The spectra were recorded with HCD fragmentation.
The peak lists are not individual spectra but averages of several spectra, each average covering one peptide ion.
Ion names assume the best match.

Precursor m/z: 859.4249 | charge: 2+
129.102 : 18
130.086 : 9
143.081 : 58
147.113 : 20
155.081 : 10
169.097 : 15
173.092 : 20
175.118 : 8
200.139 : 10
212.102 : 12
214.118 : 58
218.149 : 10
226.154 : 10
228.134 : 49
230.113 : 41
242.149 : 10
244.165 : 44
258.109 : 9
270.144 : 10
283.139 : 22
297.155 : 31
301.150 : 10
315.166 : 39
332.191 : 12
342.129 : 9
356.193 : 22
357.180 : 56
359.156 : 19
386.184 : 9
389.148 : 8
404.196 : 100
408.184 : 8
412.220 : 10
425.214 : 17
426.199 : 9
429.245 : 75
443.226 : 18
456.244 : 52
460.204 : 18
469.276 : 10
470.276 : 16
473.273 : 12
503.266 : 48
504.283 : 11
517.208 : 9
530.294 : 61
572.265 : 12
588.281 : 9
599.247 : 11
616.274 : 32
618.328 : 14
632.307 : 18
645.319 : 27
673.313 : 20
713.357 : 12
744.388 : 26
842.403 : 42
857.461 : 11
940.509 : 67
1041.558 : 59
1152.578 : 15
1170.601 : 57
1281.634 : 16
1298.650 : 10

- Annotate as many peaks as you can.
  m/z 147.113: y1
m/z 218.149: y2
m/z 332.191: y3
m/z 429.245: y4
m/z 530.294: y5
m/z 645.319: y6
m/z 744.388: y7
m/z 143.081: b2
m/z 214.118: b3
m/z 315.166: b4
m/z 443.226: b5
m/z 572.265: b6
m/z 129.102: y1-H2O
m/z 130.086: y1-NH3
m/z 200.139: y2-H2O
m/z 412.220: y4-NH3
m/z 297.155: b4-H2O
m/z 425.214: b5-H2O
m/z 426.199: b5-NH3
m/z 283.139: int(PNA)
m/z 301.150: int(ATQ)
m/z 359.156: int(TQE)
m/z 389.148: int(QEM)

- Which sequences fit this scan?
  AAATQEMT(+57.02)LVDTPNAK (very high)

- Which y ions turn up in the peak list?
  y1, y2, y3, y4, y5, y6 and y7.

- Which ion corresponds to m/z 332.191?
  That's y3 at m/z 332.191, in other words the last 3 residues (NAK), charge 1+.

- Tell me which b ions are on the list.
  b2, b3, b4, b5 and b6.